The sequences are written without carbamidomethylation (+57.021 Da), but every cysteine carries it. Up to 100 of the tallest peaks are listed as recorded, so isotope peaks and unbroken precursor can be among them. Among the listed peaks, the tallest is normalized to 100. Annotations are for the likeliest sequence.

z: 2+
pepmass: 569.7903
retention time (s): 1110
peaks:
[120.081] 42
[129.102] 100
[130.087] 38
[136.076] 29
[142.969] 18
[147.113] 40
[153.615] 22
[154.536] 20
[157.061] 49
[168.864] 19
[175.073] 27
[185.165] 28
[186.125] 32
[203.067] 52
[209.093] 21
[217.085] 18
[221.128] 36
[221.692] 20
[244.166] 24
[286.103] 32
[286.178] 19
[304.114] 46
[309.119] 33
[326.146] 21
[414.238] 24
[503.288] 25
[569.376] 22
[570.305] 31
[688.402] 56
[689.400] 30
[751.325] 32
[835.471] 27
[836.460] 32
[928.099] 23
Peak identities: 147.113 = y1; 503.288 = y4; 688.402 = y6; 835.471 = y7; 203.067 = b2; 304.114 = b3; 751.325 = b7; 129.102 = y1-18; 130.087 = y1-17; 286.103 = b3-18; 175.073 = a2; 186.125 = GK internal; 217.085 = DT internal; 414.238 = GKDI internal; 120.081 = F immonium; 689.400 = y6 iso1
Match: SDTFGKDIQK, 99%
Monoisotopic mass: 1137.5666 Da; Precursor mass error: -0.5 ppm; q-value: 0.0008; Measured neutral mass: 1137.566 Da

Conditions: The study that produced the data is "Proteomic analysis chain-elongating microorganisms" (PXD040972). Sample conditions: organism: Clostridium kluyveri-dominated enrichment culture; material: cell pellet; medium: mineral medium. Digested with trypsin. Spectra from Q Exactive, fragmentation method HCD.